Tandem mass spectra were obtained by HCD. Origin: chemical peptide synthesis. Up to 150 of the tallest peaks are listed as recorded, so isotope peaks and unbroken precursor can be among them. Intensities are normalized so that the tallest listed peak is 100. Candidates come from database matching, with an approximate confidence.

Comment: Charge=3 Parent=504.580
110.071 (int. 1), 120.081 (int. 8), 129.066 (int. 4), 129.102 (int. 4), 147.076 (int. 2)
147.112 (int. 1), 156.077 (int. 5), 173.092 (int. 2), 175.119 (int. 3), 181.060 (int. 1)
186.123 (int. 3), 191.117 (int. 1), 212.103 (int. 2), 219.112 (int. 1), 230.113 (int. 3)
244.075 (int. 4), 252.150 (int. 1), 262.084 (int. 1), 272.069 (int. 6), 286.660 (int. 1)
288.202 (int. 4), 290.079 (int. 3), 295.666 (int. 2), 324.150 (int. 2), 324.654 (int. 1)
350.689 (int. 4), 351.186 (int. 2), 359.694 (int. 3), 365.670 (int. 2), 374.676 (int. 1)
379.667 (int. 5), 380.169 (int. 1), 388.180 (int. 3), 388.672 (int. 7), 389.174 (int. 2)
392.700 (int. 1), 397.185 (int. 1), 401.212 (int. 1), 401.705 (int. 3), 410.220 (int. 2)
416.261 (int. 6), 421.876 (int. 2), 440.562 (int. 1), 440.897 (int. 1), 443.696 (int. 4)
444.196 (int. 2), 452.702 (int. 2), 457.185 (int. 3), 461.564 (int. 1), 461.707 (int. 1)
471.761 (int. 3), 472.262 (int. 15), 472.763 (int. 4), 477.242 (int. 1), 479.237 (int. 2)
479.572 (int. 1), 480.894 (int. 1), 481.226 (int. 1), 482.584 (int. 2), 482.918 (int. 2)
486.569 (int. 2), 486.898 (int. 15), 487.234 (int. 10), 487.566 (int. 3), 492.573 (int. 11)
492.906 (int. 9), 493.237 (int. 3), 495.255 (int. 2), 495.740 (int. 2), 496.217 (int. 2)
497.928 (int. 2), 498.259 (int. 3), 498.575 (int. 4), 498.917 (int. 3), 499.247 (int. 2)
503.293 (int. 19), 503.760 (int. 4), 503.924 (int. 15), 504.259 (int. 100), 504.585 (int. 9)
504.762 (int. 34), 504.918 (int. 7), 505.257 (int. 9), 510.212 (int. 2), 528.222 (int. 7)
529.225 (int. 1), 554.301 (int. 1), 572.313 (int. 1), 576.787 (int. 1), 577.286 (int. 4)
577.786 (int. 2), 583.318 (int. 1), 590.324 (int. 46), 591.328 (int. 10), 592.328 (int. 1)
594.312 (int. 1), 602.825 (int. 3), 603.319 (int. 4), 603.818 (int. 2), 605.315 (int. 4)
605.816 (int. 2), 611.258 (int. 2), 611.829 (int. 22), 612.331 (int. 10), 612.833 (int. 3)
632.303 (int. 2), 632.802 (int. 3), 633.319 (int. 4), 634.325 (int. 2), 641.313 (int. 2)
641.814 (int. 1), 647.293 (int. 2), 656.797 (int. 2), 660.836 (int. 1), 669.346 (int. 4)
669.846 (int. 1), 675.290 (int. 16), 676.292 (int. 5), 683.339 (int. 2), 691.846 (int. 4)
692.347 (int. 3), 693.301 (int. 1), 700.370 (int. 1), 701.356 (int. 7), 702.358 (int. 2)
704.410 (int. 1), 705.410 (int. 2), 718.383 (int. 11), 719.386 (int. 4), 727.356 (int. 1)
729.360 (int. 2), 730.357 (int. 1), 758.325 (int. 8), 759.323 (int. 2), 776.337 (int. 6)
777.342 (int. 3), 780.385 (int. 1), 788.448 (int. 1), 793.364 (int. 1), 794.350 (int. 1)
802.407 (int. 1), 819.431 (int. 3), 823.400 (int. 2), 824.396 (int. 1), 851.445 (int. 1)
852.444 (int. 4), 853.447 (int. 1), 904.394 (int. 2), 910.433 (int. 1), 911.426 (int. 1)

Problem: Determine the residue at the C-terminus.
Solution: R = arginine.

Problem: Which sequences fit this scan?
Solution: EC[Carbamidomethyl]GKAFTQSSQLR
Posterior probability: 0.99
Alternatives: none

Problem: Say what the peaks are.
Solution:
imm(F): 120.081
y1: 175.119
int. GK: 186.123
int. AF-CO: 191.117
int. TQ-H2O: 212.103
int. AF: 219.112
int. TQ: 230.113
y4(2+): 252.150
a2: 262.084
b2-H2O: 272.069
y5-H2O(2+): 286.660
y2: 288.202
b2: 290.079
y5(2+): 295.666
y6-H2O(2+): 350.689
y6-NH3(2+): 351.186
y6(2+): 359.694
b7-H2O(2+): 388.672
b7-H2O(2+) isotope: 389.174
y7-H2O(2+): 401.212
y7-NH3(2+): 401.705
y7(2+): 410.220
y3: 416.261
b8-H2O(2+): 452.702
b4-H2O: 457.185
y12(3+): 461.564
b8(2+): 461.707
b9-H2O(2+): 496.217
precursor-H2O(3+): 498.575
b5-H2O: 528.222
b5-H2O isotope: 529.225
y5-H2O: 572.313
y10(2+): 583.318
y5: 590.324
y5 isotope: 591.328
y5 2nd isotope: 592.328
y11-H2O(2+): 602.825
y11-NH3(2+): 603.319
y11-NH3(2+) isotope: 603.818
y11(2+): 611.829
y11(2+) isotope: 612.331
y11(2+) 2nd isotope: 612.833
b6-H2O: 675.290
b6-H2O isotope: 676.292
y12(2+): 691.846
y12(2+) isotope: 692.347
b6: 693.301
y6-H2O: 700.370
y6-NH3: 701.356
y6-NH3 isotope: 702.358
y6: 718.383
y6 isotope: 719.386
b7-H2O: 776.337
b7-H2O isotope: 777.342
b7: 794.350
y7-NH3: 802.407
y7: 819.431
b8-H2O: 904.394